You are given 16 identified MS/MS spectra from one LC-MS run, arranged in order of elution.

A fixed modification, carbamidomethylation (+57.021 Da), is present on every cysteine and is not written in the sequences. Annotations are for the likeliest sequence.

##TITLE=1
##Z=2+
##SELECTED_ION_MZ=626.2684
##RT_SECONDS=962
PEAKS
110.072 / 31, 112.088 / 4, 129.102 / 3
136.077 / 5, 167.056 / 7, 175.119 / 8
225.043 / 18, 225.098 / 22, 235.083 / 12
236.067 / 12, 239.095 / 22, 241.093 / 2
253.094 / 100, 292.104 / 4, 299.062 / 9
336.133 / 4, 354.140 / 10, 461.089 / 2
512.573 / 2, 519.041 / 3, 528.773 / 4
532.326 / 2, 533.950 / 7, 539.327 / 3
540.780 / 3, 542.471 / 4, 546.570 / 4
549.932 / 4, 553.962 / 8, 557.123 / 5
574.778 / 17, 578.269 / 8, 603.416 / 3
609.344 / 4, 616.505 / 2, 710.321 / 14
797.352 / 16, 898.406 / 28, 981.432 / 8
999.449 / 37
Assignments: 110.072 [imm. H]; 112.088 [imm. R-NH3]; 136.077 [imm. Y]; 175.119 [y1+]; 225.098 [a2+]; 235.083 [b2-H2O+]; 253.094 [b2+]; 336.133 [b3-H2O+]; 354.140 [b3+]; 710.321 [y7+]; 797.352 [y8+]; 898.406 [y9+]; 981.432 [y10-H2O+]; 999.449 [y10+]
Candidates:
  DHTTSGSGGYNR (prob. 90%)
Calculated mass: 1250.5276 Da

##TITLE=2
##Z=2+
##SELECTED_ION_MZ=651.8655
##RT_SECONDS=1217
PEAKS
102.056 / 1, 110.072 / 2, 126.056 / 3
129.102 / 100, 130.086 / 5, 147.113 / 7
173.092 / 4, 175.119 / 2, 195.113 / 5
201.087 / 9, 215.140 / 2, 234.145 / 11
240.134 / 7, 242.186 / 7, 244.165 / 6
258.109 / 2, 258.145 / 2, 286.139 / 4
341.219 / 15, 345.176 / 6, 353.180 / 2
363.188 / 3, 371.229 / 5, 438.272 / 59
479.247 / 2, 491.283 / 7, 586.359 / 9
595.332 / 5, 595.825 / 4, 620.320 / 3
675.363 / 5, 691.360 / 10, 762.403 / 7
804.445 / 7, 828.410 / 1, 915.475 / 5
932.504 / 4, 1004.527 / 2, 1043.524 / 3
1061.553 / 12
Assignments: 102.056 [imm. E]; 129.102 [y1-H2O+]; 130.086 [y1-NH3+]; 147.113 [y1+]; 234.145 [y2+]; 242.186 [b2+]; 345.176 [y3-H2O+]; 363.188 [y3+]; 371.229 [b3+]; 491.283 [y4+]; 595.332 [y10++]; 620.320 [y5+]; 691.360 [y6+]; 804.445 [y7+]; 915.475 [y8-NH3+]; 932.504 [y8+]; 1061.553 [y9+]
Candidates:
  LKEQLAEKESK (prob. 99%)
Calculated mass: 1301.7191 Da

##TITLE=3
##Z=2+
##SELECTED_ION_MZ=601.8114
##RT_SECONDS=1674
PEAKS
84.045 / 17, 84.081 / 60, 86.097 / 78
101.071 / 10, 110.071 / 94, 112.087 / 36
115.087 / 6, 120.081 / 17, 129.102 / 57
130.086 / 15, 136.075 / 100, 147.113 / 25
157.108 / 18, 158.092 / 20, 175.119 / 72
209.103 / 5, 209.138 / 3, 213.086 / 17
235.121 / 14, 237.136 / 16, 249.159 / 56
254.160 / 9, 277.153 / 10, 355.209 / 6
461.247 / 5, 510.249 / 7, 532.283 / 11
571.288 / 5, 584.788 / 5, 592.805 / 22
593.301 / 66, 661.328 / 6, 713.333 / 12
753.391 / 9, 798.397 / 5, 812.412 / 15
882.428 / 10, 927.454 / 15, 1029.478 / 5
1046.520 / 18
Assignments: 110.071 [imm. H]; 112.087 [imm. R-NH3]; 120.081 [imm. F]; 136.075 [imm. Y]; 157.108 [y1-H2O+]; 158.092 [y1-NH3+]; 175.119 [y1+]; 235.121 [int(PH)]; 237.136 [b2-NH3+]; 254.160 [b2+]; 592.805 [precursor-H2O++]; 593.301 [precursor-NH3++]; 713.333 [y6+]; 812.412 [y7+]; 1029.478 [y9-NH3+]; 1046.520 [y9+]
Candidates:
  RPHVGFYGNR (prob. 99%)
Calculated mass: 1201.6105 Da

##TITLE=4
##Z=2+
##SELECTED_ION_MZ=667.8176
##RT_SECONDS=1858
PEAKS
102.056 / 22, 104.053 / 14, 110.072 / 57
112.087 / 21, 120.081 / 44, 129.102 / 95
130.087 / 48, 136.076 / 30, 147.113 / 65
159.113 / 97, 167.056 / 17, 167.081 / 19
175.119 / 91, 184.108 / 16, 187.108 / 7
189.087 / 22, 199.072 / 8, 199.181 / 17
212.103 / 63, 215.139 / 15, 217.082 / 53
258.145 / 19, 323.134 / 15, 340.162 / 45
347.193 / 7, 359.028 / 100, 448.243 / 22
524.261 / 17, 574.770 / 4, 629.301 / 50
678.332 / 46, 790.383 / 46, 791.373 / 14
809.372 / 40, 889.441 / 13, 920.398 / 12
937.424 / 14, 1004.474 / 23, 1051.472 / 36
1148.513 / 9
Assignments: 102.056 [imm. E]; 104.053 [imm. M]; 129.102 [y1-H2O+]; 130.087 [y1-NH3+]; 147.113 [y1+]; 159.113 [a2+]; 187.108 [b2+]; 258.145 [y2-H2O+]; 340.162 [int(PNQ)]; 347.193 [y3+]; 448.243 [y4+]; 574.770 [y10++]; 678.332 [y6+]; 809.372 [y7+]; 920.398 [y8-NH3+]; 937.424 [y8+]; 1051.472 [y9+]; 1148.513 [y10+]
Candidates:
  SVPNQMTETAEK (prob. 99%)
Calculated mass: 1333.6184 Da

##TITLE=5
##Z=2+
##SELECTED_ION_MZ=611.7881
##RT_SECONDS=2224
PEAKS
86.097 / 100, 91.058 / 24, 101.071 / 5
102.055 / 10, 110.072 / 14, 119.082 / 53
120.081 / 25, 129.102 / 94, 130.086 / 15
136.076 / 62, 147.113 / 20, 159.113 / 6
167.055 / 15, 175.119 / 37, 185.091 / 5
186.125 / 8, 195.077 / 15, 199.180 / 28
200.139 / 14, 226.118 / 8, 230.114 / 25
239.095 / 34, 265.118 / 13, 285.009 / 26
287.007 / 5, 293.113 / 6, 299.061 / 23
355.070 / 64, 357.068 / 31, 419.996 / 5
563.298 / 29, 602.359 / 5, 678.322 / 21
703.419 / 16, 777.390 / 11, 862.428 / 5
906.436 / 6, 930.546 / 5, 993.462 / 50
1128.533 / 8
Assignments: 101.071 [imm. Q]; 102.055 [imm. E]; 175.119 [y1+]; 230.114 [b2+]; 563.298 [y5+]; 678.322 [y6+]; 777.390 [y7+]; 906.436 [y8+]; 993.462 [y9+]
Candidates:
  TQSEVDSVMAR (prob. 99%)
Calculated mass: 1221.5660 Da

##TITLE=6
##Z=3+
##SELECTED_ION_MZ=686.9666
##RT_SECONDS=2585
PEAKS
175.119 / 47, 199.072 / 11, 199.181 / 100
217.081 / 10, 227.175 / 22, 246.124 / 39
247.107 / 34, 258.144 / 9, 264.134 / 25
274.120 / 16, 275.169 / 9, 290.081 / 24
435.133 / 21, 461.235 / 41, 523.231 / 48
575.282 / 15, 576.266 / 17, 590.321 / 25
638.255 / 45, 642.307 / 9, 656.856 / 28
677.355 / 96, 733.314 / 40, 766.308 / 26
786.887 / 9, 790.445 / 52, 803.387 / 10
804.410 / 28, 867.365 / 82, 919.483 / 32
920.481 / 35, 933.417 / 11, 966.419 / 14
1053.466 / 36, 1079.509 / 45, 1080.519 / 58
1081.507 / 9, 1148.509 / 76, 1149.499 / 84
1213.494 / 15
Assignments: 175.119 [y1+]; 523.231 [y4+]; 638.255 [y5+]; 733.314 [b7+]; 766.308 [y6+]; 867.365 [y7+]; 966.419 [y8+]; 1053.466 [y9+]; 1213.494 [y10+]
Candidates:
  CKGGLGCICSVTQDSTCR (prob. 99%)
Calculated mass: 2057.8751 Da
Likely interfering peptide: QYCELSTNLSR/2 at m/z 685.82, with 590.321 [y5+]; 677.355 [y6+]; 790.445 [y7+]; 919.483 [y8+]; 1079.509 [y9+]

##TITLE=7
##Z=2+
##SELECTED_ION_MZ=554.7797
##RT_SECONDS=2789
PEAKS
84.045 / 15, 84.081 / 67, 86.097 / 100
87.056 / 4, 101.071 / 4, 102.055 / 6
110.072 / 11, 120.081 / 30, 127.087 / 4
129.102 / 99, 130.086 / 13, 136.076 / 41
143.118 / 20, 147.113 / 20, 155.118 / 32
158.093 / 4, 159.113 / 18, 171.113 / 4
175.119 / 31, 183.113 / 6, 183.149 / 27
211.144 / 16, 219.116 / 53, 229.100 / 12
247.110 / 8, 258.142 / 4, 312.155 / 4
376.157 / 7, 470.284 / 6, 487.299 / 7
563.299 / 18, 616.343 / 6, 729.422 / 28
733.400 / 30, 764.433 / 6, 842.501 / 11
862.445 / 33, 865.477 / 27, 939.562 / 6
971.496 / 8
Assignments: 84.045 [imm. E-H2O]; 86.097 [imm. L/I]; 102.055 [imm. E]; 158.093 [y1-NH3+]; 175.119 [y1+]; 183.113 [b2-CH4SO+]; 219.116 [a2+]; 229.100 [b2-H2O+]; 247.110 [b2+]; 312.155 [b3-CH4SO+]; 376.157 [b3+]; 563.299 [y5+]; 733.400 [y7+]; 862.445 [y8+]
Candidates:
  M[Oxidation]VEGLAVMSR (prob. 90%)
Calculated mass: 1107.5417 Da

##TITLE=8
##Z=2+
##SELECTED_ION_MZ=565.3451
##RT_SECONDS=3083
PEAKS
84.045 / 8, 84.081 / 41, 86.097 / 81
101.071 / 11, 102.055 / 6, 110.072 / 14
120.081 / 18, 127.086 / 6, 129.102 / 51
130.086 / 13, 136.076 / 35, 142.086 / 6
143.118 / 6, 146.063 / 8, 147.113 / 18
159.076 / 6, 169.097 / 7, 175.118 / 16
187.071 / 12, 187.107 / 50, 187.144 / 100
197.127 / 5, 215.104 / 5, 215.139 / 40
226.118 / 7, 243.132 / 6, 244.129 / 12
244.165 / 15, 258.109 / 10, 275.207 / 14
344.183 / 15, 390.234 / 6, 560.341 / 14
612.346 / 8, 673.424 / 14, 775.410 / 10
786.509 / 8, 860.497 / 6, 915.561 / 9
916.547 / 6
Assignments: 84.045 [imm. E-H2O]; 84.081 [imm. K-NH3]; 86.097 [imm. L/I]; 102.055 [imm. E]; 129.102 [y1-H2O+]; 130.086 [y1-NH3+]; 147.113 [y1+]; 187.144 [a2+]; 197.127 [b2-H2O+]; 215.139 [b2+]; 243.132 [int(LE)]; 244.129 [int(DK)]; 275.207 [y2+]; 344.183 [b3+]; 390.234 [y3+]; 560.341 [y5+]; 673.424 [y6+]; 786.509 [y7+]
Candidates:
  TLEILGIDKK (prob. 99%)
Calculated mass: 1128.6754 Da

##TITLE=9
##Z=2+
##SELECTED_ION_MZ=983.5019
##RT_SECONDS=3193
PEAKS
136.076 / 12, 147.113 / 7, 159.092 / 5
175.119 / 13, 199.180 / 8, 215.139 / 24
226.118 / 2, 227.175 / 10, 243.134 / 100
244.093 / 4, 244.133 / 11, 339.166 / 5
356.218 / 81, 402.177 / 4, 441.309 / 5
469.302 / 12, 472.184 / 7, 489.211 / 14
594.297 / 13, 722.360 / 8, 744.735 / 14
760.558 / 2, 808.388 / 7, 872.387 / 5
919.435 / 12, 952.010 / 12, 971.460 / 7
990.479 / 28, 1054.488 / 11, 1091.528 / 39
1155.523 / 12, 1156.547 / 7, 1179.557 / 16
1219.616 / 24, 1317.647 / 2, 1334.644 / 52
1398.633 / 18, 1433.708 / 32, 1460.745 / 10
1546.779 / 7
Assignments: 175.119 [y1+]; 199.180 [int(LL-CO)]; 215.139 [a2+]; 227.175 [int(LL)]; 243.134 [b2+]; 356.218 [b3+]; 441.309 [a4+]; 469.302 [b4+]; 594.297 [y5+]; 722.360 [y6+]; 919.435 [y8-CH4SO+]; 990.479 [y9-CH4SO+]; 1091.528 [y10-CH4SO+]; 1155.523 [y10+]; 1219.616 [y11-CH4SO+]; 1334.644 [y12-CH4SO+]; 1398.633 [y12+]; 1433.708 [y13-CH4SO+]
Candidates:
  LELLVDKTANM[Oxidation]QGNTFR (prob. 90%)
Calculated mass: 1964.9990 Da

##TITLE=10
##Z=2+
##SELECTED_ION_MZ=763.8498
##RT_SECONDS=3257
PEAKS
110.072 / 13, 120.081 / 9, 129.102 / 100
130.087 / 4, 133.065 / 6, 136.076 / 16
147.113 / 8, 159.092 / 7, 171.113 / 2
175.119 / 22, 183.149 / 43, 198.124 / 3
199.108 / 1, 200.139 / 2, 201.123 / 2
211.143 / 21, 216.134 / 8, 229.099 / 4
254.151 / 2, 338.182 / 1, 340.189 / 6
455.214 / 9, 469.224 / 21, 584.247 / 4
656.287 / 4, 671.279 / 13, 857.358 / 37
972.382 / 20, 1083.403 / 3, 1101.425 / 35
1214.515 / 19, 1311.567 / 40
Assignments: 136.076 [imm. Y]; 159.092 [imm. W]; 175.119 [y1+]; 183.149 [int(PL-CO)]; 198.124 [b2-H2O+]; 199.108 [b2-NH3+]; 211.143 [int(PL)]; 216.134 [b2+]; 338.182 [y2+]; 340.189 [int(PLE)]; 455.214 [int(PLED)]; 469.224 [y3+]; 584.247 [y4+]; 656.287 [y10++]; 671.279 [y5+]; 857.358 [y6+]; 972.382 [y7+]; 1101.425 [y8+]; 1214.515 [y9+]; 1311.567 [y10+]
Candidates:
  SKPLEDWSDMYR (prob. 99%)
Calculated mass: 1525.6871 Da

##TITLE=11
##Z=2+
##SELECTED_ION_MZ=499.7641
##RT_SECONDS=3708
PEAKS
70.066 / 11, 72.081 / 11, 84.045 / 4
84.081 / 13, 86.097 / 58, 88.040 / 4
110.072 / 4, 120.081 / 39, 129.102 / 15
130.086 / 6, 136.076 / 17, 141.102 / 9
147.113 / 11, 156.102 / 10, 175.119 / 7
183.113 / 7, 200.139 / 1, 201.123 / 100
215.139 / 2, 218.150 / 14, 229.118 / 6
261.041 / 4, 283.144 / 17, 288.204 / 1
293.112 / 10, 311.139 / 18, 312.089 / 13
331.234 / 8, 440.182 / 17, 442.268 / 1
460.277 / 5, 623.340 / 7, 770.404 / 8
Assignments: 84.045 [imm. E-H2O]; 84.081 [imm. K-NH3]; 86.097 [imm. L/I]; 88.040 [a1+]; 120.081 [imm. F]; 129.102 [y1-H2O+]; 130.086 [y1-NH3+]; 136.076 [imm. Y]; 147.113 [y1+]; 200.139 [y2-H2O+]; 201.123 [a2+]; 218.150 [y2+]; 229.118 [b2+]; 283.144 [int(FY-CO)]; 293.112 [int(YE)]; 311.139 [int(FY)]; 331.234 [y3+]; 440.182 [int(FYE)]; 442.268 [y4-H2O+]; 460.277 [y4+]; 623.340 [y5+]; 770.404 [y6+]
Candidates:
  DIFYEIAK (prob. 99%)
Calculated mass: 997.5120 Da

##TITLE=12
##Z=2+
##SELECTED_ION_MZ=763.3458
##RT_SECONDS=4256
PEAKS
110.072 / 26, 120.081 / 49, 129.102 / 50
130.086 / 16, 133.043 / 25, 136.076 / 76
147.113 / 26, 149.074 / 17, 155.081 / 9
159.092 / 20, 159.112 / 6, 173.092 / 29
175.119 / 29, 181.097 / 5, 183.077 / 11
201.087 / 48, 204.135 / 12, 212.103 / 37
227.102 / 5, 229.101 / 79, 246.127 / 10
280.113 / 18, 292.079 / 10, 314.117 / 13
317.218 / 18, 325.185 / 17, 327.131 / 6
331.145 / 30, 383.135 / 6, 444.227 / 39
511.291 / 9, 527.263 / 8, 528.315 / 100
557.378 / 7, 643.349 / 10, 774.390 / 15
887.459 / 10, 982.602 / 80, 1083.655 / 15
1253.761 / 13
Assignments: 120.081 [imm. F]; 129.102 [y1-H2O+]; 130.086 [y1-NH3+]; 133.043 [imm. C(cam)]; 147.113 [y1+]; 173.092 [a2+]; 183.077 [b2-H2O+]; 201.087 [b2+]; 204.135 [y2+]; 314.117 [b3-H2O+]; 317.218 [y3+]; 325.185 [int(PNL)]; 327.131 [int(DPN)]; 511.291 [y5-NH3+]; 528.315 [y5+]; 643.349 [y6+]; 774.390 [y7+]; 887.459 [y8+]
Candidates:
  EAMCFLMDPNLGK (prob. 99%)
Calculated mass: 1524.6775 Da

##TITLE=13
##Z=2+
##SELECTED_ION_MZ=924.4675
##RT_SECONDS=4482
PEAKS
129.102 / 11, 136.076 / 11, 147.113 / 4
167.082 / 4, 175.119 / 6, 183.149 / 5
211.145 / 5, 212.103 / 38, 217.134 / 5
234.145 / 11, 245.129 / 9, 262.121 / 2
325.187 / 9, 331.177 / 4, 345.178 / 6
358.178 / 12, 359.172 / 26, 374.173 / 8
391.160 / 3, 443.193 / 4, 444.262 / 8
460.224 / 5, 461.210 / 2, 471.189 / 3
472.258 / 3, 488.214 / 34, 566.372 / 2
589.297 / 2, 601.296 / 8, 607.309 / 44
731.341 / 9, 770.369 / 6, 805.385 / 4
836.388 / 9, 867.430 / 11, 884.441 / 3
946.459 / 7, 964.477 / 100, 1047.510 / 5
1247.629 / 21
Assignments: 129.102 [y1-H2O+]; 136.076 [imm. Y]; 147.113 [y1+]; 183.149 [a2+]; 211.145 [b2+]; 212.103 [int(PN)]; 217.134 [int(PF-CO)]; 234.145 [y2+]; 245.129 [int(PF)]; 262.121 [int(NF)]; 325.187 [b3+]; 345.178 [y3-H2O+]; 358.178 [int(PPY)]; 359.172 [int(PNF)]; 374.173 [int(FEP)]; 391.160 [int(NFE)]; 444.262 [a4+]; 472.258 [b4+]; 488.214 [int(PNFE)]; 589.297 [y5-H2O+]; 601.296 [b5+]; 607.309 [y5+]; 731.341 [int(PPYPFE)]; 770.369 [y6+]; 867.430 [y7+]; 884.441 [b8+]; 946.459 [y8-H2O+]; 964.477 [y8+]; 1247.629 [y11+]
Candidates:
  IPNFEPSVPPYPFESK (prob. 99%)
Calculated mass: 1846.9142 Da

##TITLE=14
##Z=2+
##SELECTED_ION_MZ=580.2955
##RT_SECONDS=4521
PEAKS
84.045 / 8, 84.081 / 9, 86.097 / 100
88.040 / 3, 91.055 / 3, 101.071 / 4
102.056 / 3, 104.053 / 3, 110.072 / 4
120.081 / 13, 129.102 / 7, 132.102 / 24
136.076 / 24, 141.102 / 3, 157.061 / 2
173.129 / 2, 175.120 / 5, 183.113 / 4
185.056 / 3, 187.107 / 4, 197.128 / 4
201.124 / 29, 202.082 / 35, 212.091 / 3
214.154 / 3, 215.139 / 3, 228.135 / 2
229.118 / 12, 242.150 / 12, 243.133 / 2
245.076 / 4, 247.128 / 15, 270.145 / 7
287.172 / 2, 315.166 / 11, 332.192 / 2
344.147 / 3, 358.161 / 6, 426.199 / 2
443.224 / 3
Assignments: 84.045 [imm. E-H2O]; 86.097 [imm. L/I]; 88.040 [imm. D]; 101.071 [imm. Q]; 102.056 [imm. E]; 132.102 [y1+]; 185.056 [b2-NH3+]; 202.082 [b2+]; 214.154 [int(IQ-CO)]; 215.139 [int(LE-CO)]; 228.135 [int(NI)]; 229.118 [y2-H2O+]; 242.150 [int(IQ)]; 243.133 [int(LE)]; 245.076 [int(ED)]; 247.128 [y2+]; 287.172 [a3+]; 315.166 [b3+]; 344.147 [int(DLD)]; 358.161 [int(LED)]; 426.199 [b4-NH3+]; 443.224 [b4+]
Candidates:
  SNIQLEDLDI (prob. 99%)
Calculated mass: 1158.5768 Da

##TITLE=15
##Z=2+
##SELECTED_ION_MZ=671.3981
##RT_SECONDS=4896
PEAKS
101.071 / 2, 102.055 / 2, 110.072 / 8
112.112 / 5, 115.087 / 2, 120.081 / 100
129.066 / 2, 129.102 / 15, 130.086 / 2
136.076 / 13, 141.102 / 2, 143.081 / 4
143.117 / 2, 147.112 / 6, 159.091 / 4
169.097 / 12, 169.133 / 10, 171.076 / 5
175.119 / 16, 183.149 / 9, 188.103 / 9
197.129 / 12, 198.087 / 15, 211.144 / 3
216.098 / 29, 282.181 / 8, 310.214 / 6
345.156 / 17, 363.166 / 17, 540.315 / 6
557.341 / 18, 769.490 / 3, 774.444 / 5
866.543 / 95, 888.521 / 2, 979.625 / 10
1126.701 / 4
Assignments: 120.081 [imm. F]; 141.102 [int(PA-CO)]; 169.097 [int(PA)]; 169.133 [int(PV-CO)]; 175.119 [y1+]; 183.149 [int(LP-CO)]; 188.103 [a2+]; 197.129 [int(PV)]; 198.087 [b2-H2O+]; 211.144 [int(LP)]; 216.098 [b2+]; 282.181 [int(LPA)]; 310.214 [int(LPV)]; 345.156 [b3-H2O+]; 363.166 [b3+]; 540.315 [y5-NH3+]; 557.341 [y5+]; 769.490 [y7+]; 866.543 [y8+]; 979.625 [y9+]; 1126.701 [y10+]
Candidates:
  NTFLPVLPALTR (prob. 99%)
Calculated mass: 1340.7816 Da

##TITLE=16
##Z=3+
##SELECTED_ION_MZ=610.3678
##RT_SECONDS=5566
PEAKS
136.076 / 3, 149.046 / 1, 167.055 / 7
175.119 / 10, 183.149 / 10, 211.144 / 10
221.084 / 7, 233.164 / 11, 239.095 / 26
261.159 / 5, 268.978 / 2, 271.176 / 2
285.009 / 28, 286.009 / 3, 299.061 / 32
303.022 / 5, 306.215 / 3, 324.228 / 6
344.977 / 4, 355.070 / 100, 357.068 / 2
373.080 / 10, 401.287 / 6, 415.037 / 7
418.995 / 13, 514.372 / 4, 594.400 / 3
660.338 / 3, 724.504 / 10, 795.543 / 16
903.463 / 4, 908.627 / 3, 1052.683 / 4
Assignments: 175.119 [y1+]; 233.164 [a2+]; 261.159 [b2+]; 271.176 [y2-NH3+]; 306.215 [y5++]; 324.228 [int(IPI)]; 401.287 [y3+]; 514.372 [y4+]; 594.400 [y5-NH3+]; 660.338 [b7-H2O+]; 724.504 [y6+]; 795.543 [y7+]; 903.463 [b10-H2O+]; 908.627 [y8+]; 1052.683 [y10+]
Candidates:
  FLTGASTVGSLAIPIILR (prob. 99%)
Calculated mass: 1828.0822 Da

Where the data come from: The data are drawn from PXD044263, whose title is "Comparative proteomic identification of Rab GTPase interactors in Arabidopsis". Source organism: Arabidopsis thaliana. The sample: strain: Col-0; material: roots; treatment: naphthyl acetic acid; dose: 5 µM; time: 3 days after treatment (17 days growth); medium: 0.3x Murashige and Skoog, 1% sucrose, liquid; extract: anti-GFP co-immunoprecipitation of crosslinked microsomes. The proteins were cleaved with trypsin. Recorded on Q Exactive.